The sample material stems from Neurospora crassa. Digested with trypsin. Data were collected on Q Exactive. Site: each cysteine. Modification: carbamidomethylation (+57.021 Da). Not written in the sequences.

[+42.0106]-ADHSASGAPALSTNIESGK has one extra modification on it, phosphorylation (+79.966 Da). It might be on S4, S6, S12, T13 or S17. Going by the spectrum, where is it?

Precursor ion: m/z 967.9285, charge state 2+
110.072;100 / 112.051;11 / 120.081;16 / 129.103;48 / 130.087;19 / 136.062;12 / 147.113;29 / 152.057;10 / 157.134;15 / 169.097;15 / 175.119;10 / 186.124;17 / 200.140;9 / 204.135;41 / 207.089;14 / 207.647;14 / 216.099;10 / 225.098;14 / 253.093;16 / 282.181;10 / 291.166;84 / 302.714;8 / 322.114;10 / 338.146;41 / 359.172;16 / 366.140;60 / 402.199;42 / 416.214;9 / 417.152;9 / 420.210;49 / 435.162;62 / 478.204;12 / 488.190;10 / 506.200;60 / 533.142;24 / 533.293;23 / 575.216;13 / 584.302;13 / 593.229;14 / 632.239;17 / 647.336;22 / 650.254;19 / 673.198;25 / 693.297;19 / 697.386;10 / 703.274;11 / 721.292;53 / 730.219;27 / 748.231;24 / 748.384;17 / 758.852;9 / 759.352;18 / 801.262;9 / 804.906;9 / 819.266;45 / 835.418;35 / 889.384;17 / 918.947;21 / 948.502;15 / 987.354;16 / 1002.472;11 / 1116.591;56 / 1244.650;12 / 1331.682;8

Looking at b4 at 533.142 and y14 at 1331.682, the match is with S4, not with S6. With the modification on S4 there is a fit to b8 at 819.266, y8 at 835.418 and y11 at 1116.591; with it on S12 there is not. Putting the modification on S4 matches b8 at 819.266, y8 at 835.418 and y11 at 1116.591; putting it on T13 does not. Result: site S4, [+42.0106]-ADHS[+79.9663]ASGAPALSTNIESGK.

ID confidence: 0.99
Peak identities: 110.072 H immonium; 129.103 y1-H2O; 130.087 y1-NH3; 147.113 y1; 169.097 int. AP; 186.124 y2-H2O; 204.135 y2; 216.099 int. TN; 225.098 int. DH-CO; 253.093 int. DH; 282.181 int. PAL; 291.166 y3; 338.146 a3; 366.140 b3; 402.199 y4-H2O; 416.214 int. LSTN; 420.210 y4; 435.162 b4-H3PO4; 506.200 b5-H3PO4; 533.142 b4; 533.293 y5; 584.302 int. PALSTN; 593.229 b6-H3PO4; 647.336 y6; 650.254 b7-H3PO4; 673.198 b6-H2O; 721.292 b8-H3PO4; 730.219 b7-H2O; 748.231 b7; 748.384 y7; 801.262 b8-H2O; 804.906 y17-H3PO4²⁺; 819.266 b8; 835.418 y8; 889.384 b10-H3PO4; 918.947 prec-H3PO4²⁺; 948.502 y9; 987.354 b10; 1002.472 b11-H3PO4; 1116.591 y11; 1244.650 y13; 1331.682 y14